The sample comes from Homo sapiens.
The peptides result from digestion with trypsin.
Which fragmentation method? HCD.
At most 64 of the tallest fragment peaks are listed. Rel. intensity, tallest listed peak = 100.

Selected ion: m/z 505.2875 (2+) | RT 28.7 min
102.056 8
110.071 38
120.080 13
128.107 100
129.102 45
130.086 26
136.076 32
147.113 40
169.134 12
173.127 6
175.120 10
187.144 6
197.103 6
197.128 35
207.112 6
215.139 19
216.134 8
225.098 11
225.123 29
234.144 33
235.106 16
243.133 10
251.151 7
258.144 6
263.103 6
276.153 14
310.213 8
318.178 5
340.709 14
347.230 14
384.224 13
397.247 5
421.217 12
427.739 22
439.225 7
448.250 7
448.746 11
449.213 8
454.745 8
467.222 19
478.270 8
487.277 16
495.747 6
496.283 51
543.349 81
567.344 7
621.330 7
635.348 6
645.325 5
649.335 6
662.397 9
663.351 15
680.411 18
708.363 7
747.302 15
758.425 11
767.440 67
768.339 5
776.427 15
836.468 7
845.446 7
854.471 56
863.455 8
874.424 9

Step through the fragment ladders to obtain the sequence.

Precursor record: m/z 505.2875 | charge 2+ | neutral mass 1008.560 Da.

With water plus a proton (19.018) as the starting point, the y ladder from the C-terminus reads:
y1 147.113: +128.095 = K
y2 234.144: +87.031 = S
y3 347.230: +113.086 = L/I
y5 543.349: +196.119 = a mass that would fit P + V
y6 680.411: +137.062 = H
y7 767.440: +87.029 = S
y8 854.471: +87.031 = S
MH+ - last y ion: 155.10 = L/I with the terminal +42.01

b series | from N-terminus | start H+ (1.007):
b2 243.133: +242.126 = a mass that would fit E + L/I, or K + N
b4 467.222: +224.089 = a mass that would fit H + S
b6 663.351: +196.129 = a mass that would fit P + V
b7 776.427: +113.076 = L/I
b8 863.455: +87.028 = S
Delta (MH+ - H2O - last b): 128.10 = K

What the steps support is (ac)-LSSH{196.129}LSK; they leave the rest open. Leu and Ile weigh the same, so both are written L.

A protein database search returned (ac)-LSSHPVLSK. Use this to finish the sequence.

The gap of 196.129 is PV, calculated 196.121.
Total: 1008.560 Da calculated, 1008.560 Da from the precursor.

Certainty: 0.99
Peak identities:
128.107: a1
543.349: y5
767.440: y7
854.471: y8
496.283: parent-H2O(2+)
129.102: y1-H2O
147.113: y1
110.071: immonium H
197.128: int PV
234.144: y2
225.123: b2-H2O
130.086: y1-NH3
427.739: y8(2+)
215.139: a2
467.222: b4
680.411: y6
776.427: b7
663.351: b6
340.709: y6(2+)
347.230: y3
384.224: y7(2+)
421.217: int SHPV
169.134: int PV-CO
225.098: int SH
758.425: b7-H2O
243.133: b2
662.397: y6-H2O
449.213: b4-H2O
216.134: y2-H2O
863.455: b8
310.213: int PVL
836.468: y8-H2O
845.446: b8-H2O
197.103: int SH-CO
635.348: a6
397.247: int PVLS